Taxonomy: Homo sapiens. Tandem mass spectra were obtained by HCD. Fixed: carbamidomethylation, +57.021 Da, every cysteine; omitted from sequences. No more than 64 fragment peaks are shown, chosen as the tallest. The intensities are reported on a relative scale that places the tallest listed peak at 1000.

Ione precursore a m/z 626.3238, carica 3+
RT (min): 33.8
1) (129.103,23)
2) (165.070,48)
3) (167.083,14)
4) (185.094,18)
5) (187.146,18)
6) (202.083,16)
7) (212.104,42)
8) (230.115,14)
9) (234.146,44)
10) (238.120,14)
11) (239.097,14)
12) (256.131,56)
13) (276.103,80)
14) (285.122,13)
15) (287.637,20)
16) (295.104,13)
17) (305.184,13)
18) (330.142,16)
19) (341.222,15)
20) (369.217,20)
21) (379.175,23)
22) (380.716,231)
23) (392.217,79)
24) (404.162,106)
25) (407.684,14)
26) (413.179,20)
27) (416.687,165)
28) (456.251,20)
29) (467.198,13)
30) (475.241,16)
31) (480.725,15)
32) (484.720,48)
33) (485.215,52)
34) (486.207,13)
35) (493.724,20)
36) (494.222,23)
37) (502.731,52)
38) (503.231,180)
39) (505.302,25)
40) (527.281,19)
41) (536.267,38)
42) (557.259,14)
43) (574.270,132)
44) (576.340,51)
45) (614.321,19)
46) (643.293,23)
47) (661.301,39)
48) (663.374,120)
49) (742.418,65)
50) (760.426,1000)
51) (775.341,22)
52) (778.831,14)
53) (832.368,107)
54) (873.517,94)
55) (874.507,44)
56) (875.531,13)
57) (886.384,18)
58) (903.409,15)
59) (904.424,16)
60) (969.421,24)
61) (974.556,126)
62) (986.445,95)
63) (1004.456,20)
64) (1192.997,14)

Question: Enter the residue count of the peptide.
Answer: A total of 19 residues.

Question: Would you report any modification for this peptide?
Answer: Yes - oxidation on M1.

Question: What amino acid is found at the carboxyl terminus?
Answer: K, that is, lysine.

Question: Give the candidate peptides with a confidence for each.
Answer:
* M[Oxidation]QQVASNGATLPSALSASK (0.99)

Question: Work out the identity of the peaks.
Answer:
m/z 760.43: y8
m/z 380.72: y8++
m/z 503.23: b4
m/z 574.27: b5
m/z 974.56: y10
m/z 663.37: y7
m/z 832.37: b8
m/z 404.16: b3
m/z 986.45: b10-H2O
m/z 873.52: y9
m/z 276.10: b2
m/z 392.22: y4
m/z 742.42: y8-H2O
m/z 256.13: internal PSA
m/z 576.34: y6
m/z 234.15: y2
m/z 212.10: b2-CH4SO
m/z 661.30: b6
m/z 505.30: y5
m/z 129.10: y1-H2O
m/z 643.29: b6-H2O
m/z 775.34: b7
m/z 1004.46: b10
m/z 369.22: internal LPSA
m/z 456.25: internal PSALS
m/z 185.09: internal PS
m/z 886.38: b9-NH3
m/z 475.24: a4
m/z 202.08: internal SN
m/z 330.14: internal ASNG
m/z 903.41: b9
m/z 167.08: internal PS-H2O
m/z 238.12: internal PSA-H2O
m/z 230.12: internal GAT
m/z 305.18: y3
m/z 486.21: b4-NH3